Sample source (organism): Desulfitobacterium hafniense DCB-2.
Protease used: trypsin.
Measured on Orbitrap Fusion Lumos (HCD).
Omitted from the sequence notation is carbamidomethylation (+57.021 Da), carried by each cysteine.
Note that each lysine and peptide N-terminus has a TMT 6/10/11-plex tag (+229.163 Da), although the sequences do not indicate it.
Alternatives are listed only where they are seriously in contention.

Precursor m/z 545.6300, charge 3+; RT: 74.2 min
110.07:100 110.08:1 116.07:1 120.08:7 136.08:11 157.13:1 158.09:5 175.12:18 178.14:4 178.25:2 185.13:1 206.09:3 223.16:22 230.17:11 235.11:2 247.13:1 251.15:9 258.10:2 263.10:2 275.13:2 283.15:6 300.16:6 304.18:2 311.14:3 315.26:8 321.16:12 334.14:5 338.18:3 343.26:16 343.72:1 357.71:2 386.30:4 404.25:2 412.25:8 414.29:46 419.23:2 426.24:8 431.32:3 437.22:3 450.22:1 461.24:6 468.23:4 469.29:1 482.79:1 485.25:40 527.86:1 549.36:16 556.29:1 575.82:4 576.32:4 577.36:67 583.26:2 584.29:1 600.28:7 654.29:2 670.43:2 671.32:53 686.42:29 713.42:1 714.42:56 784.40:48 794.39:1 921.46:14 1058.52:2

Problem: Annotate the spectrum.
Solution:
  175.12 y1
  338.18 y2
  485.25 y3
  600.28 y4
  671.32 y5
  784.40 y6
  921.46 y7
  461.24 y7²⁺
  1058.52 y8
  343.26 b1
  414.29 b2
  577.36 b3
  714.42 b4
  357.71 b4²⁺
  426.24 b5²⁺
  482.79 b6²⁺
  575.82 b8²⁺
  158.09 y1-NH3
  321.16 y2-NH3
  468.23 y3-NH3
  583.26 y4-NH3
  654.29 y5-NH3
  315.26 a1
  386.30 a2
  549.36 a3
  686.42 a4
  157.13 IA-CO internal
  185.13 IA internal
  223.16 HI-CO internal
  235.11 AY internal
  247.13 HH-CO internal
  251.15 HI internal
  263.10 DF internal
  275.13 HH internal
  283.15 FY-CO internal
  300.16 IAD internal
  311.14 FY internal
  334.14 ADF internal
  437.22 HIAD internal
  110.07 imm(H)
  120.08 imm(F)
  136.08 imm(Y)
  230.17 whole tag
  576.32 b8²⁺ isotope

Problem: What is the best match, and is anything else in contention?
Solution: IAYHHIADFYR
Assignment confidence: 0.99
Next best: none found

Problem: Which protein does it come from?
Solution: RNA polymerase, sigma-24 subunit, ECF subfamily (Dhaf_2838, B8FXE3), residues 61 to 71.

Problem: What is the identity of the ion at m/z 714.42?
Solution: m/z 714.42: b4, the first 4 residues (IAYH), charge 1+.